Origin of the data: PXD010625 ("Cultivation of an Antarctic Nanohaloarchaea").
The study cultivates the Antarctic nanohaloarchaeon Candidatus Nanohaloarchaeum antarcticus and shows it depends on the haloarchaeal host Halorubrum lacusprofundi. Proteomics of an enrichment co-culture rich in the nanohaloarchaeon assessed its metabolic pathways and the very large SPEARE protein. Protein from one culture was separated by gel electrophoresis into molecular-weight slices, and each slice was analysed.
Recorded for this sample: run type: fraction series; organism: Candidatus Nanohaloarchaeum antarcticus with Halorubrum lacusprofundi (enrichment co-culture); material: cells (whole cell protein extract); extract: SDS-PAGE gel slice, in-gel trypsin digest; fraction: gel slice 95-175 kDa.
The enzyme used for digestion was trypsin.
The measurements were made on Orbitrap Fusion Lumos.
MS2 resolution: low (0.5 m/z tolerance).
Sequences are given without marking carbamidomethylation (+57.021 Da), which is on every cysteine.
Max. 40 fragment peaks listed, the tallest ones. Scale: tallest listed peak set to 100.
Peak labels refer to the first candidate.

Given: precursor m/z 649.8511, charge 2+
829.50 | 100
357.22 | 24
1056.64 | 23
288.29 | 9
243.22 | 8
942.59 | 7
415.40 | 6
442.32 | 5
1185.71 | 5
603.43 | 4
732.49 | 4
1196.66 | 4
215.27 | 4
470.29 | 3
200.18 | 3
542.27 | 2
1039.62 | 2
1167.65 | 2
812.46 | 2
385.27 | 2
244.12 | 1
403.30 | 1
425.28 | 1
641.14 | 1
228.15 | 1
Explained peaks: 288.29 [y2 +IR] | 403.30 [y3 +D] | 603.43 [y5 +SI] | 732.49 [y6 +E] | 829.50 [y7 +P] | 415.40 [y7++] | 942.59 [y8 +L] | 1056.64 [y9 +N] | 1185.71 [y10 +E] | 243.22 [b2 +IE] | 357.22 [b3 +N] | 470.29 [b4 +L] | 385.27 [y3-H2O] | 812.46 [y7-NH3] | 1039.62 [y9-NH3] | 1167.65 [y10-H2O] | 215.27 [a2] | 442.32 [a4]
Interpretation: IENLPESIDIR
Confidence in the match: 99%
Close rivals: nothing close
PTMs: none | Error: -0.1 ppm | Cleavages seen: 8 of 10